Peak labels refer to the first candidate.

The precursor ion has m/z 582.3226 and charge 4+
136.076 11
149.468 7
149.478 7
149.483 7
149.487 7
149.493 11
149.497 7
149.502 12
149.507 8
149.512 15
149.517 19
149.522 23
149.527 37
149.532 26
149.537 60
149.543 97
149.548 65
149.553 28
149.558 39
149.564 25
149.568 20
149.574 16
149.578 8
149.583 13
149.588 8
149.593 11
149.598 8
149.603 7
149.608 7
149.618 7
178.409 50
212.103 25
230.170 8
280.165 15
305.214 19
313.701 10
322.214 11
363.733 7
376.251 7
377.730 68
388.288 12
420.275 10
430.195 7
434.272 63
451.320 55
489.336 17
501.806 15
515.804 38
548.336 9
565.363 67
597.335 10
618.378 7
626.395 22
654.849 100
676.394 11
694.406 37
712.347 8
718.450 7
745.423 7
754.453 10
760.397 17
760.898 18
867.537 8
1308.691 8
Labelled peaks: 136.076 is imm(Y); 212.103 is internal PN; 305.214 is tag ion; 313.701 is b3 2+; 376.251 is b1; 377.730 is b4 2+; 434.272 is b5 2+; 451.320 is y1; 489.336 is b2; 515.804 is b6 2+; 548.336 is y2-NH3; 565.363 is y2; 597.335 is b7 2+; 626.395 is b3; 654.849 is b8 2+; 676.394 is y3-H2O; 694.406 is y3; 754.453 is b4; 760.397 is b10 2+; 760.898 is b10 2+ isotope; 867.537 is b5; 1308.691 is b8
Suggested sequence: (tmtpro)-ALHQLYYDPNIENK(tmtpro)
Reliability: 99%
PTMs: a TMTpro tag on the N-terminus and a TMTpro tag on K14
Molecular formula: C94[13C]14H166N22[15N]4O30
Calculated monoisotopic mass: 2325.2614 Da
Precursor mass error: -0.1 ppm
Matched intensity: 45%
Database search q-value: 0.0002
Protein match: Importin-13 (IPO13, O94829)
Position in protein: 29-42
Neutral mass: 2325.261 Da
Order not shown by the fragments: P9-N10

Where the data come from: The sample analysed here came from Homo sapiens. Sample conditions: strain: HCT116; material: cell lysate; extract: soluble fraction after 48-58 °C heat gradient; multiplexed treatments: water control, O-acetyl-ADP-ribose, ADP-ribose, nicotinamide, NAD, AMP (1 mM each). Proteolysis: trypsin. Instrument: Orbitrap Fusion Lumos, HCD.